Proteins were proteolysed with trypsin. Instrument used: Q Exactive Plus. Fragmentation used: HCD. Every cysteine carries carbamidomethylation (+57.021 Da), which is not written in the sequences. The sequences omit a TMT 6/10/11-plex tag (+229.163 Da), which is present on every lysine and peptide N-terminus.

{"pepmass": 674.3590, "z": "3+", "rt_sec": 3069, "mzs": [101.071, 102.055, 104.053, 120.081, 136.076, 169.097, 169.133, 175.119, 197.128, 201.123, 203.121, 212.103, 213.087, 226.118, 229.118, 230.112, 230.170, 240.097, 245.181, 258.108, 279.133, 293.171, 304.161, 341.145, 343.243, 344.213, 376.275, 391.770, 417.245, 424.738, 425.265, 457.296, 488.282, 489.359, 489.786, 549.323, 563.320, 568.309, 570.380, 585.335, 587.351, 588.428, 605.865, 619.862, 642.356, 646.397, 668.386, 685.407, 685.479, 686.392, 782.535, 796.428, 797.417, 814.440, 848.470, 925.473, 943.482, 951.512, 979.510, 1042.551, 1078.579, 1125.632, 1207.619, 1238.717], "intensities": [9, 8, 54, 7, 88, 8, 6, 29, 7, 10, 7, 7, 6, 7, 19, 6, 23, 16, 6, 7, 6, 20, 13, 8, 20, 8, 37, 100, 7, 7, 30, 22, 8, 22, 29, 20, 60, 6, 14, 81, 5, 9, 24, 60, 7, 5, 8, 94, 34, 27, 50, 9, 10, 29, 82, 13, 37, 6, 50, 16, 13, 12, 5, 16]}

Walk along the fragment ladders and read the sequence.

Since the precursor at m/z 674.3590 has charge 3+, its neutral mass is 2020.055 Da.

y ladder (C-terminus first), start = water + proton (19.018):
y1 175.119: +156.101 = R
y2 304.161: +129.042 = E
y3 417.245: +113.084 = L/I
y4 488.282: +71.037 = A
y5 585.335: +97.053 = P
y7 814.440: +229.105 = a gap, perhaps Q + T
y8 943.482: +129.042 = E
y9 1042.551: +99.069 = V
Remaining mass between the last y ion and MH+: 978.51 = a gap, not read here

The b ladder begins at 1.007 (a proton) and is read from the N-terminus:
b1 344.213: +343.206 = N with the terminal +229.16
b2 457.296: +113.083 = L/I
b3 570.380: +113.084 = L/I
b4 685.407: +115.027 = D
b5 848.470: +163.063 = Y
b6 979.510: +131.040 = M
b7 1078.579: +99.069 = V
b8 1207.619: +129.040 = E

Reading, N- to C-terminus: NLLDYMVE<gap 229.105>PALER (unresolved stretches are given as masses). Leu and Ile weigh the same, so both are written L.

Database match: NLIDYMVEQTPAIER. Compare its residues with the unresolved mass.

The gap of 229.105 is QT, calculated 229.106.
Its calculated mass is 2020.050 Da, and the precursor gives 2020.055.

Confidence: very high, 99%
Identified fragments: [(101.071, "imm Q"), (102.055, "imm E"), (104.053, "imm M"), (136.076, "imm Y"), (169.097, "int(PA)"), (175.119, "y1"), (201.123, "int(ID-CO)"), (212.103, "int(QT-H2O)"), (229.118, "int(ID)"), (230.112, "int(QT)"), (230.170, "cleaved tag"), (240.097, "int(EQ-H2O)"), (258.108, "int(EQ)"), (293.171, "y5++"), (304.161, "y2"), (344.213, "b1"), (417.245, "y3"), (457.296, "b2"), (488.282, "y4"), (568.309, "y5-NH3"), (570.380, "b3"), (585.335, "y5"), (668.386, "b4-NH3"), (685.407, "b4"), (796.428, "y7-H2O"), (797.417, "y7-NH3"), (814.440, "y7"), (848.470, "b5"), (925.473, "y8-H2O"), (943.482, "y8"), (951.512, "a6"), (979.510, "b6"), (1042.551, "y9"), (1078.579, "b7"), (1207.619, "b8")]
Probable second peptide in the scan: KFDEFLPPVIK, charge 3, m/z 674.09; its peaks: y1 376.275, y2 489.359, y3 588.428, y4 685.479, y5 782.535, b5 1125.632, b6 1238.717